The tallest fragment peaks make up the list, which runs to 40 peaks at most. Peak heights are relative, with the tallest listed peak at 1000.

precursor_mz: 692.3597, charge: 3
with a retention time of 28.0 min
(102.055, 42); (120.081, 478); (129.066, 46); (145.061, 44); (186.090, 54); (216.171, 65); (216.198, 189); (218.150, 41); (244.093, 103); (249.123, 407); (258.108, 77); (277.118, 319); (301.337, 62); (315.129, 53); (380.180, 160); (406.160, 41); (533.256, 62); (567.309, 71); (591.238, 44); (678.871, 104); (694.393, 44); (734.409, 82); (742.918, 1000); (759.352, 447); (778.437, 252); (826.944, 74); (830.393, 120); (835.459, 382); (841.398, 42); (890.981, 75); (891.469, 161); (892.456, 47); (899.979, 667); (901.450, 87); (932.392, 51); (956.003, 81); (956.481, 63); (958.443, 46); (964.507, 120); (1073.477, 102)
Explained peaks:
imm(E) 102.06
imm(F) 120.08
int. GS 145.06
int. EN 244.09
a2+ 249.12
b2+ 277.12
int. ENA 315.13
b3+ 406.16
b5+ 591.24
y13++ 694.39
y14-NH3++ 734.41
y14++ 742.92
y15++ 778.44
y16-NH3++ 826.94
y16++ 835.46
y17-H2O++ 890.98
y17-NH3++ 891.47
y17++ 899.98
y18++ 964.51
Candidate: FEENAPAQSTGVRRQGSIK
Est. probability: 90%
Mods: none
Error: +0.8 ppm
Cleavages seen: 6 of 18
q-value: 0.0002
Probable co-eluting peptide: AGEASAESTGAADGAAPEEGEAK (3+, m/z 692.64): b2+ 129.07, y2+ 218.15, b3+ 258.11, y5+ 533.26, y7+ 759.35, y8+ 830.39, b11+ 932.39, y10+ 958.44, y11+ 1073.48

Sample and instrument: In terms of species, the sample is from Mus musculus. Sample details: strain: C57BL/10J; extract: SDS lysate, MED FASP LysC and trypsin digest. The protease used was trypsin. For these measurements the instrument was Q Exactive HF and fragmentation was done by HCD.